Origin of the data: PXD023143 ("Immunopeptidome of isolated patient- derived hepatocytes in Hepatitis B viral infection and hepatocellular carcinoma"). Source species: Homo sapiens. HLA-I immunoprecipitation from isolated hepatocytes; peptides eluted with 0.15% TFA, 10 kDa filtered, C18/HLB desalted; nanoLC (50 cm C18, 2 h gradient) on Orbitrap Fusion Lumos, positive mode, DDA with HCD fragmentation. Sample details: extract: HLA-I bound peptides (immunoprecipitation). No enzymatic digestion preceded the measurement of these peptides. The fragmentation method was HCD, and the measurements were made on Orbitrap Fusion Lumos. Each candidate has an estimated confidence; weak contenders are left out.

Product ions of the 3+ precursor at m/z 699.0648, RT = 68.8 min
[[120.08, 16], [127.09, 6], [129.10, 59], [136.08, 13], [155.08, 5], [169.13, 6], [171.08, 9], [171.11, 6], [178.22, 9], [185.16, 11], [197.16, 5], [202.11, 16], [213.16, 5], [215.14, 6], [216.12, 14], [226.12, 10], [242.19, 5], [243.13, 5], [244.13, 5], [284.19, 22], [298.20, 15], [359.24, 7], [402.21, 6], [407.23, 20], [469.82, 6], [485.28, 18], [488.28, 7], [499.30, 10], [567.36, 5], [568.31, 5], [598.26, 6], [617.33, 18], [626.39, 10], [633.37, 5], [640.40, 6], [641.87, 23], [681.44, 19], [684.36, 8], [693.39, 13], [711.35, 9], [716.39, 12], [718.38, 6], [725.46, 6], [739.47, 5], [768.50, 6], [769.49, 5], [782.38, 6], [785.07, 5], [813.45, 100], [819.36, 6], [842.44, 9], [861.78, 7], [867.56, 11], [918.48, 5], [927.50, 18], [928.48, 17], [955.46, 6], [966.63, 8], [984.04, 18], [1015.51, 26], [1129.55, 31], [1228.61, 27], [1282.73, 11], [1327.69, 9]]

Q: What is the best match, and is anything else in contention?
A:
- KLGILDKVVNSDPVEEAIR	0.99

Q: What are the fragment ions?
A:
| m/z | ion |
|---|---|
| 171.11 | int. LG |
| 242.19 | b2 |
| 244.13 | int. DK |
| 359.24 | y3 |
| 407.23 | y7++ |
| 488.28 | y4 |
| 617.33 | y5 |
| 640.40 | b6 |
| 641.87 | b12++ |
| 693.39 | precursor-NH3+++ |
| 716.39 | y6 |
| 768.50 | b7 |
| 813.45 | y7 |
| 842.44 | y15++ |
| 867.56 | b8 |
| 927.50 | y17++ |
| 928.48 | y8 |
| 966.63 | b9 |
| 984.04 | y18++ |
| 1015.51 | y9 |
| 1129.55 | y10 |
| 1228.61 | y11 |
| 1282.73 | b12 |
| 1327.69 | y12 |

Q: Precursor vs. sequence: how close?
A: By calculation the m/z is 699.0634, which means an error of +2.0 ppm.

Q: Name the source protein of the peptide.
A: Peroxisomal bifunctional enzyme (EHHADH, Q08426), residues 165 to 183.

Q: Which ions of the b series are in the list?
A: b2, b6, b7, b8, b9 and b12.

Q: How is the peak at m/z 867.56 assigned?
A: mz=867.56; ion=b8; description=the first 8 residues (KLGILDKV), charge 1+